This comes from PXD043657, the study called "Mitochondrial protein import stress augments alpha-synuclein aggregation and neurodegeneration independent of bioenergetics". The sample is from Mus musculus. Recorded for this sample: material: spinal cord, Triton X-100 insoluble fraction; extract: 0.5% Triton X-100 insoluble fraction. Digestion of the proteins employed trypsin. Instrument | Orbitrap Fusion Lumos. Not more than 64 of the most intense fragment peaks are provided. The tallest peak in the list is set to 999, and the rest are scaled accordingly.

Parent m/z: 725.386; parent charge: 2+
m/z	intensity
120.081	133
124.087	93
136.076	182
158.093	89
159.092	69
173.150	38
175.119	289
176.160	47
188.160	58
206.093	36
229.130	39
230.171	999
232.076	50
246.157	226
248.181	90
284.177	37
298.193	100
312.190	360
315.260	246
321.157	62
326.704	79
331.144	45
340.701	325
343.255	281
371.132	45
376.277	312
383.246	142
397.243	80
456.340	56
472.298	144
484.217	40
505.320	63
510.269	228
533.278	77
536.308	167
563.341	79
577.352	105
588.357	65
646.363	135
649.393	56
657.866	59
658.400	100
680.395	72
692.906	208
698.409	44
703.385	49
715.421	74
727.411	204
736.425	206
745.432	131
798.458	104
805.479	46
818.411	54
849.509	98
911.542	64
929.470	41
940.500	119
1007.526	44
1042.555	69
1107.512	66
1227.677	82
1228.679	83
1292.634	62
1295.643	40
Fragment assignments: 175.12 = y1, 510.27 = y4, 1107.51 = y9, 343.26 = b1, 563.34 = b3, 940.50 = b6, 158.09 = y1-NH3, 321.16 = y2-NH3, 315.26 = a1, 136.08 = imm Y, 230.17 = intact tag
Likeliest peptide: [+229.1629]-IYGYVDATYR (weak)
Observed mass: 1448.757 Da